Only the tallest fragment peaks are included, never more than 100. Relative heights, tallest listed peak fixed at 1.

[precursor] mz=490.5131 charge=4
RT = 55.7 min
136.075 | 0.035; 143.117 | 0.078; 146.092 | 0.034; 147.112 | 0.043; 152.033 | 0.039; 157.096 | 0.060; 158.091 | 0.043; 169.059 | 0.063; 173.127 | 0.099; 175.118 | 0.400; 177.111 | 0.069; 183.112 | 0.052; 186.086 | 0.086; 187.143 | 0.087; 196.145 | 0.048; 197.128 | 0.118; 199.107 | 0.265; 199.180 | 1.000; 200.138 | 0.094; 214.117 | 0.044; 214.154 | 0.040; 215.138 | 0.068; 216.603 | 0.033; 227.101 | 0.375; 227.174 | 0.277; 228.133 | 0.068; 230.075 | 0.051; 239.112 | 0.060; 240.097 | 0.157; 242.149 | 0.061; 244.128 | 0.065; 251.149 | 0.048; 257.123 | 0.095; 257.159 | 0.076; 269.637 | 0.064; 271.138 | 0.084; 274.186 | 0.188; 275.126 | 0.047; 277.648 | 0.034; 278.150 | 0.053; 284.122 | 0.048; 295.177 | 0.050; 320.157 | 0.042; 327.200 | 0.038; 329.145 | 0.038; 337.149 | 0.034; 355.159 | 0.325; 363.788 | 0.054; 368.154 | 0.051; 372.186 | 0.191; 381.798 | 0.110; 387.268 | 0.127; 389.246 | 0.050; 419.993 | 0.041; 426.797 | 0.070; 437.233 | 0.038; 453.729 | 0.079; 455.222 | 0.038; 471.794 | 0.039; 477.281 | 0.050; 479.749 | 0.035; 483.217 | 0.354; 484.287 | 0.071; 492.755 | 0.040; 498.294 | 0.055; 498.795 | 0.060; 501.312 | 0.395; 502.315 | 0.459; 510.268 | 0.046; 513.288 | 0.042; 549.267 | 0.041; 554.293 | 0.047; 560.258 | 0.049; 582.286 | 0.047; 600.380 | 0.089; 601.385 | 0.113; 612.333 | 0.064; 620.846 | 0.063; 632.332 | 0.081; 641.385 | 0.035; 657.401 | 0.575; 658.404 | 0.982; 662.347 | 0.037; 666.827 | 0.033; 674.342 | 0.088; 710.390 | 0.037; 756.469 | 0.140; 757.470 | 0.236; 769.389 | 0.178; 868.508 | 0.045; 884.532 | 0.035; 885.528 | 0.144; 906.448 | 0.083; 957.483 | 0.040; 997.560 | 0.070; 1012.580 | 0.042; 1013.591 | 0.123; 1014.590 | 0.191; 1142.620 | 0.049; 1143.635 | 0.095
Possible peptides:
#1 QIAVTVDNVLHHQDLTR (confidence 0.90)
Formula: C84H139N27O27
Theoretical neutral mass: 1958.0334 Da
Matched intensity: 11%
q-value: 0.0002
Source protein: HyfR-type DNA-binding transcriptional activator (Modular protein) (NITMOv2_0435, A0A0K2G7B6)
Residues: 172-188
Annotation: y1-NH3+ 158.091 | y1+ 175.118 | a2+ 214.154 | b2+ 242.149 | y4-NH3++ 244.128 | b3-H2O+ 295.177 | y3+ 389.246 | y7++ 453.729 | y8++ 510.268 | y5+ 632.332 | y11++ 674.342 | y6+ 769.389 | y7+ 906.448
Looks chimeric with: LIPEQQVGVNIVR, charge 3, m/z 488.95; its peaks: b2+ 227.174 | y2+ 274.186 | y3+ 387.268 | y4+ 501.312 | y5+ 600.380 | y6+ 657.401 | y7+ 756.469 | y9+ 1012.580

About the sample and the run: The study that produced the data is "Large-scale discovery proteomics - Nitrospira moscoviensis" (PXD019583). The origin of the sample is Nitrospira moscoviensis. Sample details: run type: fraction series; strain: M-1; genome: NZ_CP011801.1; material: cells; medium: NOB mineral salts medium with nitrite; setting: membrane bioreactor, steady state; extract: soluble protein fraction, high pH reversed-phase fractionated; fraction: high pH fraction 5. Protease: trypsin. Mass spectrometer used: Q Exactive.